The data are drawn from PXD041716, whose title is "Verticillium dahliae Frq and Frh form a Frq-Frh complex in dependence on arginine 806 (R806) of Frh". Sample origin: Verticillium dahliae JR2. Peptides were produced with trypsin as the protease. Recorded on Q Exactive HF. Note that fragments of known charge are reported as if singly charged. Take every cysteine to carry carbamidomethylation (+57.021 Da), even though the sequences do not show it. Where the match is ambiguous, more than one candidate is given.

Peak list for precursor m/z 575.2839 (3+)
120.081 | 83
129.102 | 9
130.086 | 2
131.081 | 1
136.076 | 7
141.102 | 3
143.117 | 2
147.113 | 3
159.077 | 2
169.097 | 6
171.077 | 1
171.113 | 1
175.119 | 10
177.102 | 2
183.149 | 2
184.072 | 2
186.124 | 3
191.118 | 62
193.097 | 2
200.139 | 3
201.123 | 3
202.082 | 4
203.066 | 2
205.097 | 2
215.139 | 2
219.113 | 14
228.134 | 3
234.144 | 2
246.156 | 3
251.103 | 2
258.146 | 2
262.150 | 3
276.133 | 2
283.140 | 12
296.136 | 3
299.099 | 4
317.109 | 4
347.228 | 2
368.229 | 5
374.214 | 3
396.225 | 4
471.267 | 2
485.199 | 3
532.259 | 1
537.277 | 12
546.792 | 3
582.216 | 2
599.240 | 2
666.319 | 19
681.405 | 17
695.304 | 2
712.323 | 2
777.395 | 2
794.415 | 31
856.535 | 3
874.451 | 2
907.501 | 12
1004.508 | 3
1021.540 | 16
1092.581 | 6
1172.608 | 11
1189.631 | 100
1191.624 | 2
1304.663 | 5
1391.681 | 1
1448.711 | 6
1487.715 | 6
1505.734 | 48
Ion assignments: 175.119 is y1, 246.156 is y2, 374.214 is y3, 537.277 is y4, 666.319 is y5, 794.415 is y6, 907.501 is y7, 1021.540 is y8, 1092.581 is y9, 546.792 is y9^2+, 1189.631 is y10, 1304.663 is y11, 1391.681 is y12, 1448.711 is y13, 1505.734 is y14, 219.113 is b2, 276.133 is b3, 777.395 is y6-17, 1004.508 is y8-17, 1172.608 is y10-17, 1487.715 is y14-18, 191.118 is a2, 141.102 is internal-PA-28, 169.097 is internal-PA, 177.102 is internal-FG-28, 184.072 is internal-GGS-18, 200.139 is internal-NI-28, 202.082 is internal-GGS, 203.066 is internal-SD, 205.097 is internal-FG, 228.134 is internal-NI, 258.146 is internal-KE, 283.140 is internal-PAN, 317.109 is internal-GGSD, 396.225 is internal-PANI, 120.081 is immonium F, 136.076 is immonium Y
Call: AFGGSDPANIKEYQAR [99%]
Modifications: none
Molecular formula: C75H114N22O25
Calculated monoisotopic mass: 1722.8325 Da
Share of listed intensity explained: 85%
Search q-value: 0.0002
Precursor neutral mass: 1722.830 Da
Residues whose order the peaks leave open: A1-F2